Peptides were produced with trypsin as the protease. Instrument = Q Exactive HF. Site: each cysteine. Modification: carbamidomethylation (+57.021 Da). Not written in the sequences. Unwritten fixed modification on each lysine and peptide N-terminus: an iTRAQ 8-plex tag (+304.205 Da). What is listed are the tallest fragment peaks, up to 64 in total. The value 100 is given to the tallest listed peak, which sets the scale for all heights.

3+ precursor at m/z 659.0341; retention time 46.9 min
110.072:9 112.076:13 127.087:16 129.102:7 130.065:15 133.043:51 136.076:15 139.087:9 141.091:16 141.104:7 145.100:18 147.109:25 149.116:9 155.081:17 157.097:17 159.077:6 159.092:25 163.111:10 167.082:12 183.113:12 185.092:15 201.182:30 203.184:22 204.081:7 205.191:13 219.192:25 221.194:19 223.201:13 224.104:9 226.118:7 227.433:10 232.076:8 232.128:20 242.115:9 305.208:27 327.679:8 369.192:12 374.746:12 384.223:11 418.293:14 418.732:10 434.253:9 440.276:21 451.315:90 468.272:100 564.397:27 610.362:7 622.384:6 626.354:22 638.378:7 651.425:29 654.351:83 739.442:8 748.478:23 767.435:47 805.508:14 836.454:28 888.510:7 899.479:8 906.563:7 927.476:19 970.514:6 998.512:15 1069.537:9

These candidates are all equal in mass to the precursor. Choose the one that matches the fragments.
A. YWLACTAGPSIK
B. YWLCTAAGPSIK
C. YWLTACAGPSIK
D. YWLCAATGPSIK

Choose D, YWLCAATGPSIK. The counts of b and y ions that match are 10 for A, 10 for B, 9 for C and 13 for D.

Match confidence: secure
Ion assignments: y1 +K 451.315, y2 +I 564.397, y3 +S 651.425, y4 +P 748.478, y4++ 374.746, y5 +G 805.508, y6 +T 906.563, b1 +Y 468.272, b2 +W 654.351, b3 +L 767.435, b4 +C 927.476, b5 +A 998.512, b6 +A 1069.537, a1 440.276, a2 626.354, a3 739.442, int. GP-CO 127.087, int. GP 155.081, int. PS-CO 157.097, int. TG 159.077, int. PS-H2O 167.082, int. PS 185.092, imm. C(cam) 133.043, imm. Y 136.076, imm. W 159.092